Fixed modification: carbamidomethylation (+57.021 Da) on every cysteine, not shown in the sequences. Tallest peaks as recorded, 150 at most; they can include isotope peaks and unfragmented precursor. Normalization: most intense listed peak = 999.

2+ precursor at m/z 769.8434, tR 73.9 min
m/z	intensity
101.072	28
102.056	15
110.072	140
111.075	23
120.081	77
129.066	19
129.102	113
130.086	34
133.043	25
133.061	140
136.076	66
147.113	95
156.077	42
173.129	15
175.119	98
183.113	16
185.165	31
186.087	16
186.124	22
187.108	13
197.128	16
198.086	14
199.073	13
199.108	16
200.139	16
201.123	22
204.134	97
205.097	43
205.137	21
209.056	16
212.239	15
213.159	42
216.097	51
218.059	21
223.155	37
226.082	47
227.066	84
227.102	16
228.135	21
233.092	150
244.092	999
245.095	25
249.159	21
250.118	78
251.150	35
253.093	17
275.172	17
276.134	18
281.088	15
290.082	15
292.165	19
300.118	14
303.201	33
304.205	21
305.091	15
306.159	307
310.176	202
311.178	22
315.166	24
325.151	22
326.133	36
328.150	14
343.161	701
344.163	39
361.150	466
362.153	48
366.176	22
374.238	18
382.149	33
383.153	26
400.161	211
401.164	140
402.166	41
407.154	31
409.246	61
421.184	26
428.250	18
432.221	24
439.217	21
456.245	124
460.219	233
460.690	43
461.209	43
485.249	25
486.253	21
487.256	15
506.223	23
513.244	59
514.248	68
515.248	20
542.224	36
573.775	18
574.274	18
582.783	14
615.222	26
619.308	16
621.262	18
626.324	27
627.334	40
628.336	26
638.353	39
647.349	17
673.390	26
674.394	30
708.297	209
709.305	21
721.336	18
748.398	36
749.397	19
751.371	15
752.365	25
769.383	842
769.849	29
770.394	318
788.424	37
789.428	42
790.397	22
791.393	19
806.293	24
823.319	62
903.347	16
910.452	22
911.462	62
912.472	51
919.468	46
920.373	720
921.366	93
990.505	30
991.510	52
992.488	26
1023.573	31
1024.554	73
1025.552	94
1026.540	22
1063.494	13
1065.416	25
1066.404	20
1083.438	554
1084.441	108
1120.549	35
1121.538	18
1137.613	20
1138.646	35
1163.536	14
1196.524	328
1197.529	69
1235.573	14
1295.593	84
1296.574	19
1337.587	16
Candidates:
  DQVIYPDSAEDMR (prob. 0.99)
Elemental formula: C64H99N17O25S; Theoretical neutral mass: 1537.6719 Da; Backbone bonds with an ion: 10 of 12; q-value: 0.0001; Protein: ATP-binding cassette sub-family D member 1 (Abcd1, P48410); Protein's organism: Mus musculus; Observed mass: 1537.672 Da; Order not shown by the fragments: D1-Q2, A9-E10
Labelled peaks: 101.072 [imm. Q], 102.056 [imm. E], 136.076 [imm. Y], 175.119 [y(1)], 185.165 [int VI-CO], 200.139 [int QV-CO], 213.159 [int VI], 216.097 [a(2)], 226.082 [b(2)-H2O], 227.066 [b(2)-NH3], 228.135 [int QV], 244.092 [b(2)], 245.095 [b(2) iso1], 300.118 [int PDS], 306.159 [y(2)], 315.166 [a(3)], 325.151 [b(3)-H2O], 326.133 [b(3)-NH3], 343.161 [b(3)], 344.163 [b(3) iso1], 421.184 [y(3)], 428.250 [a(4)], 439.217 [b(4)-NH3], 456.245 [b(4)], 460.690 [y(8)(2+)], 542.224 [y(9)(2+)], 615.222 [int PDSAED], 619.308 [b(5)], 621.262 [y(5)], 708.297 [y(6)], 709.305 [y(6) iso1], 806.293 [y(7)-NH3], 823.319 [y(7)], 903.347 [y(8)-NH3], 920.373 [y(8)], 1066.404 [y(9)-NH3], 1083.438 [y(9)], 1084.441 [y(9) iso1], 1196.524 [y(10)], 1197.529 [y(10) iso1], 1295.593 [y(11)]
Another precursor seems to contribute: FDHILYTGNTAVGK/2 at m/z 768.40, with 147.113 [y(1)], 204.134 [y(2)], 303.201 [y(3)], 374.238 [y(4)], 400.161 [b(3)], 513.244 [b(4)], 626.324 [b(5)]

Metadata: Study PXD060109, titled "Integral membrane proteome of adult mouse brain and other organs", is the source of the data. This sample is of Mus musculus origin. Recorded for this sample: genotype: wild type; material: intestine; extract: integral membrane fraction (carbonate-extracted); time: adult. The sample was digested using trypsin.